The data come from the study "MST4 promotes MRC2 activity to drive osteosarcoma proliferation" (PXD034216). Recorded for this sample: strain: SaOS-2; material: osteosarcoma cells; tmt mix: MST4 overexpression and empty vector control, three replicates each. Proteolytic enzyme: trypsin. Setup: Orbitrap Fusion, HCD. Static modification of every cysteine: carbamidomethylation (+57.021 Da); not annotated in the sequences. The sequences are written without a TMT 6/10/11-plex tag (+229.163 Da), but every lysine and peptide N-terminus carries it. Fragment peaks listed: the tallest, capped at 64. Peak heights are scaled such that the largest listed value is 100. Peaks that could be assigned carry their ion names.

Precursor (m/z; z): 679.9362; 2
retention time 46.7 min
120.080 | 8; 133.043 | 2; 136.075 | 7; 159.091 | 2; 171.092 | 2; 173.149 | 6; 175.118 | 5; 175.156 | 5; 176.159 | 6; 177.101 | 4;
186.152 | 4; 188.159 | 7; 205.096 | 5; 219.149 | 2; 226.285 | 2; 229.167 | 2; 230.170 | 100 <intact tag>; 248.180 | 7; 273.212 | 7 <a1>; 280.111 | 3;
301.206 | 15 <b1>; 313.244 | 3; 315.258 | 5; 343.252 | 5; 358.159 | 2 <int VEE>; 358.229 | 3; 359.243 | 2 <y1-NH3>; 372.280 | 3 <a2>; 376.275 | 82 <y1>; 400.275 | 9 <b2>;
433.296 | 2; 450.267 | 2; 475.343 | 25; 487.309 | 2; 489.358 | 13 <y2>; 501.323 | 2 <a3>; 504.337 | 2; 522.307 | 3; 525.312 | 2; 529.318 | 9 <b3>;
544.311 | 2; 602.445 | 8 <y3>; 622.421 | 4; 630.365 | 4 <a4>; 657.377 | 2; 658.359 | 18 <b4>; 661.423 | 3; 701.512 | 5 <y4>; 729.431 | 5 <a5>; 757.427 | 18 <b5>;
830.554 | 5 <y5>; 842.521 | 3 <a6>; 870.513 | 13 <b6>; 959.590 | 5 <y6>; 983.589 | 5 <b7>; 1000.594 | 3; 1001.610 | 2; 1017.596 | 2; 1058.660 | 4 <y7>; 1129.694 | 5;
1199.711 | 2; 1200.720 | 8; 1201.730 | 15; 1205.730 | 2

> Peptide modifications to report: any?
No modifications to list.

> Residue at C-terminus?
K, lysine.

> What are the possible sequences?
AVEEVILK (high)

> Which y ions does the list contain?
y1, y2, y3, y4, y5, y6 and y7.